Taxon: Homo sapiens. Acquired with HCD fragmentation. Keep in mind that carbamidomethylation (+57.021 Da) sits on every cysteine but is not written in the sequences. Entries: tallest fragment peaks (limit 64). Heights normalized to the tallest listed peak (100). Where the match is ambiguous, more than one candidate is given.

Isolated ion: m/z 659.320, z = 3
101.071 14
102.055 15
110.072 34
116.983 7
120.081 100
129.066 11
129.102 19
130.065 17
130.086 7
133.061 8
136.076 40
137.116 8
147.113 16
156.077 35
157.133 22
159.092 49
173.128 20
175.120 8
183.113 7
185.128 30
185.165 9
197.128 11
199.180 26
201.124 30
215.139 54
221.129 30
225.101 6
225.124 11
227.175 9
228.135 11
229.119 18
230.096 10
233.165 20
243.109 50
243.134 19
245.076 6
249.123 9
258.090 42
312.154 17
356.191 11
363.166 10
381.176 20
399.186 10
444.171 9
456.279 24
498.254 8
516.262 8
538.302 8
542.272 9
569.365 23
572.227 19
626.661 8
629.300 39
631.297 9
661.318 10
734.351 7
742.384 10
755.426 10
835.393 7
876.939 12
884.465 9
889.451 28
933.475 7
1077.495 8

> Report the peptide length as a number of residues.
Number of residues: 16.

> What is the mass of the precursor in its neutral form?
Multiplying (m/z − 1.00728) by 3 gives a neutral mass of 1974.938 Da.

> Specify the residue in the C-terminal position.
Residue: histidine (H).

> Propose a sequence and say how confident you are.
- EISSVPCWQFISWISH [99%]

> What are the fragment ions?
101.071: imm Q, 102.055: a1, 110.072: imm H, 120.081: imm F, 156.077: y1, 159.092: imm W, 173.128: internal IS-CO, 183.113: internal IS-H2O, 197.128: internal VP, 201.124: internal IS, 215.139: a2, 225.101: y2-H2O, 225.124: b2-H2O, 230.096: internal PC-CO, 243.109: y2, 243.134: b2, 258.090: internal PC, 312.154: b3-H2O, 356.191: y3, 399.186: b4-H2O, 498.254: b5-H2O, 516.262: b5, 542.272: y4, 572.227: internal PCWQ, 629.300: y5, 742.384: y6, 889.451: y7

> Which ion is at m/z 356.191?
The signal at m/z 356.191 is annotated y3: the last 3 residues (ISH), charge 1+.